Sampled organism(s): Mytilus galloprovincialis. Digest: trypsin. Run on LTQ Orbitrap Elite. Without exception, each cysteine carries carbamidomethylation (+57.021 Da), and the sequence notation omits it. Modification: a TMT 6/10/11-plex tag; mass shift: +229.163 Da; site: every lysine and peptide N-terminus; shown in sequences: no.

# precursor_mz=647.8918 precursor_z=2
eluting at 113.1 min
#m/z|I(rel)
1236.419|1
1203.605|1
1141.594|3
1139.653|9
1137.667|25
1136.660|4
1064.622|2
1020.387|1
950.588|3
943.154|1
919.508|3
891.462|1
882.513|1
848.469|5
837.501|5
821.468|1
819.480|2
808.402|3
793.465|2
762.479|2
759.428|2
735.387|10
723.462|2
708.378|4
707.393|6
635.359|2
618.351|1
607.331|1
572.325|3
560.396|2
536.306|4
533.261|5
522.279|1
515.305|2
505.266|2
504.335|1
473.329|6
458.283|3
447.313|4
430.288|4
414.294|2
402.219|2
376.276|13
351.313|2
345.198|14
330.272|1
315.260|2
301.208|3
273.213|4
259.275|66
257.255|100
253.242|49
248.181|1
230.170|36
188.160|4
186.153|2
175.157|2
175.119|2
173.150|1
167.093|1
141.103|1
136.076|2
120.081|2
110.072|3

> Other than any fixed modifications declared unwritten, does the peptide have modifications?
No, none.

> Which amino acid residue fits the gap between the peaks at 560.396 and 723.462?
The peaks are 163.066 apart, matching tyrosine (Y) with residue mass 163.063.

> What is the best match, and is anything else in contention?
#1 DIGGYIAK (prob. 0.99)

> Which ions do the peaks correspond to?
Y immonium 136.076 | intact tag 230.170 | b1+ 345.198 | y1+ 376.276 | a2+ 430.288 | y2+ 447.313 | b2+ 458.283 | b3+ 515.305 | y3+ 560.396 | b4+ 572.325 | a5+ 707.393 | y4+ 723.462 | b5+ 735.387 | y6+ 837.501 | b6+ 848.469 | b7+ 919.508 | y7+ 950.588